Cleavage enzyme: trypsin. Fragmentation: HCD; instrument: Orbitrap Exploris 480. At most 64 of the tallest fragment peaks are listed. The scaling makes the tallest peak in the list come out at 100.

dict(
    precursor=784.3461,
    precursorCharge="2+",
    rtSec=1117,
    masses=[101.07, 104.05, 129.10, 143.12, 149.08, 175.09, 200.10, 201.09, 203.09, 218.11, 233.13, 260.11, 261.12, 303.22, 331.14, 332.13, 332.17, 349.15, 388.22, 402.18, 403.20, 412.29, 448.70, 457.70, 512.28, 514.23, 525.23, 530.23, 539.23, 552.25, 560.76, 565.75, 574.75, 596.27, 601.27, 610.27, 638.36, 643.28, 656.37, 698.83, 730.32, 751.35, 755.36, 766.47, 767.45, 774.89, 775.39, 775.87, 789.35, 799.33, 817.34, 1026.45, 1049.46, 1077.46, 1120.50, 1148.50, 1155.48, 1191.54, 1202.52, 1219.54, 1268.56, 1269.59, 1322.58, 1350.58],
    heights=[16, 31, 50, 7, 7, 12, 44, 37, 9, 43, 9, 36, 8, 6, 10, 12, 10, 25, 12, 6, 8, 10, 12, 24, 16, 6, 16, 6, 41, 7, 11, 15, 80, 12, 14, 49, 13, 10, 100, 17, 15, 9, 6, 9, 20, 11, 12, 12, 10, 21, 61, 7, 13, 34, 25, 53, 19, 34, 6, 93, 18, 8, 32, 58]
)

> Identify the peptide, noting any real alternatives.
NQRDESSPYAAMQA
Confidence in the match: 99%

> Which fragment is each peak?
  1219.54 b11
  574.75 b10^2
  817.34 b7
  1350.58 b12
  1148.50 b10
  610.27 b11^2
  200.10 y2-H2O
  218.11 y2
  539.23 b9^2
  201.09 y2-NH3
  260.11 internal MQ
  1077.46 b9
  1191.54 a11
  1322.58 a12
  104.05 M immonium
  349.15 y3
  1120.50 a10
  457.70 b8^2
  799.33 b7-H2O
  101.07 Q immonium
  730.32 b6
  565.75 b10-H2O^2
  601.27 b11-H2O^2
  1049.46 a9
  332.13 y3-NH3
  448.70 b8-H2O^2
  175.09 internal AM-CO
  643.28 b5
  331.14 y3-H2O
  789.35 a7
  203.09 internal AM
  751.35 y7
  233.13 internal PY-CO
  403.20 internal PYAA
  261.12 internal PY
  514.23 b4
  530.23 b9-H2O^2
  402.18 y4-H2O